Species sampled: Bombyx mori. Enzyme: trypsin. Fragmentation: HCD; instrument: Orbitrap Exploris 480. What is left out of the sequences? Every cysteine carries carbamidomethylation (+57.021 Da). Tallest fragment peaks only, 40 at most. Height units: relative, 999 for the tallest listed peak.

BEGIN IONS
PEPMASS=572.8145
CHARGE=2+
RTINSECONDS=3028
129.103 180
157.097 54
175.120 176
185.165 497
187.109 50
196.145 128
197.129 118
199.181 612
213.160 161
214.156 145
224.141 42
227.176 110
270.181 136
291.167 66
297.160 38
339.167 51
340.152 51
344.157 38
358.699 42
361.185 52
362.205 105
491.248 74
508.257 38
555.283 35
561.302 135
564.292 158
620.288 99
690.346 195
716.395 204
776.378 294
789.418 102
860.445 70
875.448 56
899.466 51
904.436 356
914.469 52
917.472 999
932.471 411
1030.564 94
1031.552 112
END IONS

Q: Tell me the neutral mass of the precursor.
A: It is 1143.614 Da, since (m/z − 1.00728) × 2 gives that value.

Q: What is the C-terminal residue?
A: K = lysine.

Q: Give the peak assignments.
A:
- y3 +GSK, 291.167
- y4 +A, 362.205
- y5 +E, 491.248
- y6 +E, 620.288
- y8 +GV, 776.378
- y9 +V, 875.448
- y10 +G, 932.471
- b2 +LV, 213.160
- b3 +G, 270.181
- y1-H2O, 129.103
- y10-H2O, 914.469
- a2, 185.165

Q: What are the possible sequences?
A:
#1 LVGVGVEEAGSK [99%]
Probable co-eluting peptide: QIDVETVGER (2+, m/z 573.29): y1 175.120, y3 361.185, y5 561.302, y6 690.346, y8 904.436